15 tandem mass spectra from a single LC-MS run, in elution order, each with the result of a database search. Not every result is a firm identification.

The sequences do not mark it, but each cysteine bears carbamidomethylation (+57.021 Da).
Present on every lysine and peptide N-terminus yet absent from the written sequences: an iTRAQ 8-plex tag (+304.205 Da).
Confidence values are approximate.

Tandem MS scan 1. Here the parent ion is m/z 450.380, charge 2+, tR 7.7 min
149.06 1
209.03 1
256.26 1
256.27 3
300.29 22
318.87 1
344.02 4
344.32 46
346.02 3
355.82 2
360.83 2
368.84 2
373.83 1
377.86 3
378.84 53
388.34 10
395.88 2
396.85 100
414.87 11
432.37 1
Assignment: no confident match

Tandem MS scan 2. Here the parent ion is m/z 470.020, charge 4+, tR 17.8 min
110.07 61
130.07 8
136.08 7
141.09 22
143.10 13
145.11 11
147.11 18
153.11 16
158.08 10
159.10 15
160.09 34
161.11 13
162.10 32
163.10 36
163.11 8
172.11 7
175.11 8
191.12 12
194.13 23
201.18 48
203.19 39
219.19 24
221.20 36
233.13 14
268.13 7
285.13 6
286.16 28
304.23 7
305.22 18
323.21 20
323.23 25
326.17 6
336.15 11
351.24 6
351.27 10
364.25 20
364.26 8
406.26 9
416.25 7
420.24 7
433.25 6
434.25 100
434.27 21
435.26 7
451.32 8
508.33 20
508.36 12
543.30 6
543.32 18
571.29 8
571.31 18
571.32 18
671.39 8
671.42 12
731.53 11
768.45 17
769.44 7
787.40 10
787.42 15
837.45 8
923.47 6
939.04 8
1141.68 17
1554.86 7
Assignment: none found

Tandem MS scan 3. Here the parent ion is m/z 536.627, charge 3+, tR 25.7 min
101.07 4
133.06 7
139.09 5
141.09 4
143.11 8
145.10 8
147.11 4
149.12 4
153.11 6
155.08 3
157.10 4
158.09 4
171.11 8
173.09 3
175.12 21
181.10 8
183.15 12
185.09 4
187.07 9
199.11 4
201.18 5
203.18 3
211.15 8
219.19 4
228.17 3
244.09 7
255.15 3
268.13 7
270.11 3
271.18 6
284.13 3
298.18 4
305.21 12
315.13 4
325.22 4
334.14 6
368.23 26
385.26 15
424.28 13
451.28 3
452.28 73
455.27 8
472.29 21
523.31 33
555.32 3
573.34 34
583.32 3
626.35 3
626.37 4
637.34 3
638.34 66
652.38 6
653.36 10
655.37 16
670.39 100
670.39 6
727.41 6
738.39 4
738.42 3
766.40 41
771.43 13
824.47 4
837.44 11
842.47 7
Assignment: unassigned

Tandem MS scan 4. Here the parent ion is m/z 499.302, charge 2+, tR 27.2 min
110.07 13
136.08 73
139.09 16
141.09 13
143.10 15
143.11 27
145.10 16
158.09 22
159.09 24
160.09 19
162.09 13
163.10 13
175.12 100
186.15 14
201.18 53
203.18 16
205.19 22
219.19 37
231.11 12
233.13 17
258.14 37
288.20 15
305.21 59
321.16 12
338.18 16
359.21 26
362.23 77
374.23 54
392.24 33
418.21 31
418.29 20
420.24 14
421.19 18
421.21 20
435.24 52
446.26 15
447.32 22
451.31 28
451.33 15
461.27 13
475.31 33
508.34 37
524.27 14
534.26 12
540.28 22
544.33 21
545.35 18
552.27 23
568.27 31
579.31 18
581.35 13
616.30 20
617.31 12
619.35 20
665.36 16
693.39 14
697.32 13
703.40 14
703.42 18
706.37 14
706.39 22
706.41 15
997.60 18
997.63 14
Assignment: no peptide assigned

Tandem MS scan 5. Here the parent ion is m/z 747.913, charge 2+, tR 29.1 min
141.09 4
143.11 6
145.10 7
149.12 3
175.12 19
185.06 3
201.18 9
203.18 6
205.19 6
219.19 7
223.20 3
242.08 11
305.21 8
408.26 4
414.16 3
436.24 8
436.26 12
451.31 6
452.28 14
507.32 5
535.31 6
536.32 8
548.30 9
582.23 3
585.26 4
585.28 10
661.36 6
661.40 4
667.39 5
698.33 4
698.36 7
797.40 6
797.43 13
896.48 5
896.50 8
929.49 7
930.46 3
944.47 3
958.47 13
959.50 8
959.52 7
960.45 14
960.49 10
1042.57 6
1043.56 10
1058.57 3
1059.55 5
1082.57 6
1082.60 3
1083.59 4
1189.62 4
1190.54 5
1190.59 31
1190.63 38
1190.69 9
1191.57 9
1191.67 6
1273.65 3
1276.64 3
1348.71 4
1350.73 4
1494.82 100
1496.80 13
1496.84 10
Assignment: none found

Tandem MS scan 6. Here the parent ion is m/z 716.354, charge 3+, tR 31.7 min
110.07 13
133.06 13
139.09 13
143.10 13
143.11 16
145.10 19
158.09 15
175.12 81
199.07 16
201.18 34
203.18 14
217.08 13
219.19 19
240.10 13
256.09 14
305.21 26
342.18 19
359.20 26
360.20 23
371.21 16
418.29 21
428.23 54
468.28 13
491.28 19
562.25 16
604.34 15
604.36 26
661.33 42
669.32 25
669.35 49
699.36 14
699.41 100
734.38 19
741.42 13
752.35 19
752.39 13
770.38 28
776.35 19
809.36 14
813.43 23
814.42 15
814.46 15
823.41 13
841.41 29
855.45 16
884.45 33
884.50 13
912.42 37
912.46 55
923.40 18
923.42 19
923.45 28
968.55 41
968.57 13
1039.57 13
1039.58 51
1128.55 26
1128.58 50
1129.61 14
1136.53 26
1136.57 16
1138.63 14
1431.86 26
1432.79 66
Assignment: unassigned

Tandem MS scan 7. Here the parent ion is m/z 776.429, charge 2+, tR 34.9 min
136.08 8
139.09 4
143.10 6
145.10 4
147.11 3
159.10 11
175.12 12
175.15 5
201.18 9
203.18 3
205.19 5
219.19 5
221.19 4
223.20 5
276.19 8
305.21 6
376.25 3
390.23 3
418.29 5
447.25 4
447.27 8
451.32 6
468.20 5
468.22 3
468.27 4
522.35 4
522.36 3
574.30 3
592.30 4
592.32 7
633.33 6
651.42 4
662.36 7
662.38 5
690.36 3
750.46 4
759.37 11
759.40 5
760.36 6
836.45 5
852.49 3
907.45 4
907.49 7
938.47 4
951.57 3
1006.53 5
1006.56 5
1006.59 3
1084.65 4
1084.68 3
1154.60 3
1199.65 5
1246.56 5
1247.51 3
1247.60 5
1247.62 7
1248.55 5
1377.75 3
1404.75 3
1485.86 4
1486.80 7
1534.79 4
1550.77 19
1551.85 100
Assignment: unknown

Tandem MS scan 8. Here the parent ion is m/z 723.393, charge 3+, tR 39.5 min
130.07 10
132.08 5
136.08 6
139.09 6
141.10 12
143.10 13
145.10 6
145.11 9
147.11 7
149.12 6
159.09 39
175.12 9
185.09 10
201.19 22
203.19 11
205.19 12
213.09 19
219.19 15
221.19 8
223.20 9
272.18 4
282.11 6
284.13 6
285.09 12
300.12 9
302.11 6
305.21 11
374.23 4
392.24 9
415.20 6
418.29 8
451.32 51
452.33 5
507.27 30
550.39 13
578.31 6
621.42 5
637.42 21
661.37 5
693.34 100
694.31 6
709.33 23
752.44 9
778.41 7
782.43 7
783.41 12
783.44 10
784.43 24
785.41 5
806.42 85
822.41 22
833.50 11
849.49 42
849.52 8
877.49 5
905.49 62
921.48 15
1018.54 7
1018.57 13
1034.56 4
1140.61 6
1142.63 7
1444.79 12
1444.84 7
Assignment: no peptide assigned

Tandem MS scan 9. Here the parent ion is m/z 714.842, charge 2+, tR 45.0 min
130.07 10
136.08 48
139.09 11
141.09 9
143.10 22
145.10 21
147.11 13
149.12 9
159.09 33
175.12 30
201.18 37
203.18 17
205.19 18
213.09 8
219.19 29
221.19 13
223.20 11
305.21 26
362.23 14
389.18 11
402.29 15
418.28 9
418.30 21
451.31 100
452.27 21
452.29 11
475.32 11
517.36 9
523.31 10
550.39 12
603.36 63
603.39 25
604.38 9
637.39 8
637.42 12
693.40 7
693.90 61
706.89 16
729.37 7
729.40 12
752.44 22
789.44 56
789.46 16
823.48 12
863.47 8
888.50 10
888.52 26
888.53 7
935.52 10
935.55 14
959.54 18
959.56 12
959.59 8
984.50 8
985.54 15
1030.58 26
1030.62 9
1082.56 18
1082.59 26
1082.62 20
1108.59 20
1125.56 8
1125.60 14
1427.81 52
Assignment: unknown

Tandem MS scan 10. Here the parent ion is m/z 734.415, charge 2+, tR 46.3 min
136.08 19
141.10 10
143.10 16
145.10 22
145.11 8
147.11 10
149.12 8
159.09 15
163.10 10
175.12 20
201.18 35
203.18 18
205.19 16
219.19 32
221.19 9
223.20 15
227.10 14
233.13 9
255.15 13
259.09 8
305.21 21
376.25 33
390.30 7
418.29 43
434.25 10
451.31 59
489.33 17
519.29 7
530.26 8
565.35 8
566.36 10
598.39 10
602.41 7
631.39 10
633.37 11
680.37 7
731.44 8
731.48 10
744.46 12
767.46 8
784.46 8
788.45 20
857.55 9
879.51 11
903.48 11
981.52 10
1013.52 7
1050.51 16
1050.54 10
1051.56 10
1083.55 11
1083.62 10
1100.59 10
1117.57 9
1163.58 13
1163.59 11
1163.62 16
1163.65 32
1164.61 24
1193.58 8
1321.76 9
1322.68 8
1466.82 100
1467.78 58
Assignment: no reliable match

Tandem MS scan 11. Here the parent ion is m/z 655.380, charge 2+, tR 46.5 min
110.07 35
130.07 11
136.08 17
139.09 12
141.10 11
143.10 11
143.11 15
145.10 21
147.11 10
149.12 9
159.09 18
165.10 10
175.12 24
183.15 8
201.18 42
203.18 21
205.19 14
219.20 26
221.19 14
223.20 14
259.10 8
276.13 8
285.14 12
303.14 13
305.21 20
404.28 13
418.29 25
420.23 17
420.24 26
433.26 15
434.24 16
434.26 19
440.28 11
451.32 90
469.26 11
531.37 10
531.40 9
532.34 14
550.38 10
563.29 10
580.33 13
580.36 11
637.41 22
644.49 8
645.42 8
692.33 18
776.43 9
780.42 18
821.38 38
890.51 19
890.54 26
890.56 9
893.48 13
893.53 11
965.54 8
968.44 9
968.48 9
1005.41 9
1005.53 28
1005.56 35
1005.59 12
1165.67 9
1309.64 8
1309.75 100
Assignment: unknown

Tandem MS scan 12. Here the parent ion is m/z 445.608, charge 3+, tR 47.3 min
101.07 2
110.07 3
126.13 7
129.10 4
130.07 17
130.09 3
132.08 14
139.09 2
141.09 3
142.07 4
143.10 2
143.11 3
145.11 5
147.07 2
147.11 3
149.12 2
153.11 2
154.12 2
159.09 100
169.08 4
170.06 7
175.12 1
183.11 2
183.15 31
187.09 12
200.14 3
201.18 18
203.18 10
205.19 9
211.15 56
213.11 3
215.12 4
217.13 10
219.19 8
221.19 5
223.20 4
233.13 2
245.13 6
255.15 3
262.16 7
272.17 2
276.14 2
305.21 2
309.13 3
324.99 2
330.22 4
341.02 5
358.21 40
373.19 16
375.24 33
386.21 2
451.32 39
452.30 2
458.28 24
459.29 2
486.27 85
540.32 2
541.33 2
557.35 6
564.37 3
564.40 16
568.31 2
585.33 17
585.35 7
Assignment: unassigned

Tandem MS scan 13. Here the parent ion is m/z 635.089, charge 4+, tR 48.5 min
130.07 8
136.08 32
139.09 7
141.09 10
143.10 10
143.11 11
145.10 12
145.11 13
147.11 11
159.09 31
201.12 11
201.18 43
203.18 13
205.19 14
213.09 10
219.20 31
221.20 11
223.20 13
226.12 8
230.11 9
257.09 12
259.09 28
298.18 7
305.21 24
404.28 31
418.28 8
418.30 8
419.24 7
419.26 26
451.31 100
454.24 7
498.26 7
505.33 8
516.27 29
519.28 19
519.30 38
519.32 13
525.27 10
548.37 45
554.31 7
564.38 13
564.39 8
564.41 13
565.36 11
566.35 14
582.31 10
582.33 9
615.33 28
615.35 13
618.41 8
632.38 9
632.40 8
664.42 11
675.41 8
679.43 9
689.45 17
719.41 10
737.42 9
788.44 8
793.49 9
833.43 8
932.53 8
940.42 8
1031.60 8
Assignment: no confident match

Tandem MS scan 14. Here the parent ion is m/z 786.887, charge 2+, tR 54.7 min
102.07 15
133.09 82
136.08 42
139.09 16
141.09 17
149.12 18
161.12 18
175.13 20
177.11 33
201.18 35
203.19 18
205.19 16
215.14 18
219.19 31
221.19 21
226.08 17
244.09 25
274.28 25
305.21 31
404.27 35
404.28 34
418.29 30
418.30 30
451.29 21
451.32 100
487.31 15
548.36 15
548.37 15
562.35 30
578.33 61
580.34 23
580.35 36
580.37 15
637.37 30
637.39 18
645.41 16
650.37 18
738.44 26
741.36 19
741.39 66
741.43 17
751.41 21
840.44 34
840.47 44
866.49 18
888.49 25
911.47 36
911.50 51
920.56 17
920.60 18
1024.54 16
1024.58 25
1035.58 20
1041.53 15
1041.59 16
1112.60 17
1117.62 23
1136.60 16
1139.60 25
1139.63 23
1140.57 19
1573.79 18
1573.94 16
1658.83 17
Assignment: no reliable match

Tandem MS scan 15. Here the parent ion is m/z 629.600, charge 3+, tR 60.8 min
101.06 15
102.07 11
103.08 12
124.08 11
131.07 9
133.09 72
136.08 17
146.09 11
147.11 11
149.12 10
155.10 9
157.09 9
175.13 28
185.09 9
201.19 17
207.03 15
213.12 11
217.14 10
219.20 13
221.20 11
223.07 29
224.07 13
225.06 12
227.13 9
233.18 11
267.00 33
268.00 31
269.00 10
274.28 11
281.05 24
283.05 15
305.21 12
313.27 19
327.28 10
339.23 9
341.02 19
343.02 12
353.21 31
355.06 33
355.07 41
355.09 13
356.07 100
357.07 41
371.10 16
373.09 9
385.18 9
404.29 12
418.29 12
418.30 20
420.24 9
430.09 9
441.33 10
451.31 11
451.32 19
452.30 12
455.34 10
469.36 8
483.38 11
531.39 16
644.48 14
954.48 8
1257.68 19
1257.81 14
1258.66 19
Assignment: no reliable match

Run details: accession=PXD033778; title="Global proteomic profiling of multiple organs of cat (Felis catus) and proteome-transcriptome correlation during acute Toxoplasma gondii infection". The specimen is from Felis catus. Experimental condition: time: 7 days post-infection. The enzyme used for digestion was trypsin. Measured on TripleTOF 5600.